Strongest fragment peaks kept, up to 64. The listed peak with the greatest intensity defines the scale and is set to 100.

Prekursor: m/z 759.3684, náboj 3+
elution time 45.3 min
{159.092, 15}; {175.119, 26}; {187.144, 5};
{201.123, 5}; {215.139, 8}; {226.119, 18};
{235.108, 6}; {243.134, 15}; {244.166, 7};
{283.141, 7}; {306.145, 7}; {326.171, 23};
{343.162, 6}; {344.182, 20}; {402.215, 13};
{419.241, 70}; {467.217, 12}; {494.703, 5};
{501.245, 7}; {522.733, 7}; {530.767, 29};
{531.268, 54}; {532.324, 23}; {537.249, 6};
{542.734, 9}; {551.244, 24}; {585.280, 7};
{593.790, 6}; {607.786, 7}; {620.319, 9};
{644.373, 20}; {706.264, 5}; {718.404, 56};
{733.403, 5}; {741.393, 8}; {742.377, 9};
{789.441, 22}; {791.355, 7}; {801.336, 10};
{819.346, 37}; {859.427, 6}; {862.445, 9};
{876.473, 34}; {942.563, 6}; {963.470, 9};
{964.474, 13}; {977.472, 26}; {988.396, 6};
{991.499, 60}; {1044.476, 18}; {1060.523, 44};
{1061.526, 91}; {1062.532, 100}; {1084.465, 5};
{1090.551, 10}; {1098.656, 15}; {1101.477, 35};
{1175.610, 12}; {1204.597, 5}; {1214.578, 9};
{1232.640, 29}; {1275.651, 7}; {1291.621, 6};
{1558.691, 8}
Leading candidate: ISYHGSC(pam)PQGLADSAWIPFR
Confidence in the match: likely, 70%
Competing matches: something unlisted [unlikely, 30%]
Peak assignments: 1062.532 [y(9)], 419.241 [y(3)], 991.499 [y(8)], 718.404 [y(5)], 819.346 [b(7)], 1101.477 [b(10)], 876.473 [y(7)], 1232.640 [y(11)], 175.119 [y(1)], 551.244 [b(10)²⁺], 532.324 [y(4)], 789.441 [y(6)], 226.119 [int(PQ)], 159.092 [immonium W], 402.215 [y(3)-NH3], 1175.610 [y(10)], 801.336 [b(7)-H2O], 542.734 [b(10)-NH3²⁺], 1558.691 [b(15)], 522.733 [b(9)²⁺], 791.355 [a(7)], 607.786 [b(11)²⁺], 283.141 [int(PQG)], 501.245 [b(4)], 201.123 [b(2)]

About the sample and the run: The sample material stems from Homo sapiens. The sample: strain: HEK-293T; material: cells; genotype: Flag empty vector; treatment: anti-Flag immunoprecipitation; time: 48 h after transfection; extract: Flag M2-agarose pull-down, SDS-PAGE. Digestion: trypsin. Peptides were fragmented with HCD and the spectra were recorded on Orbitrap Fusion Lumos.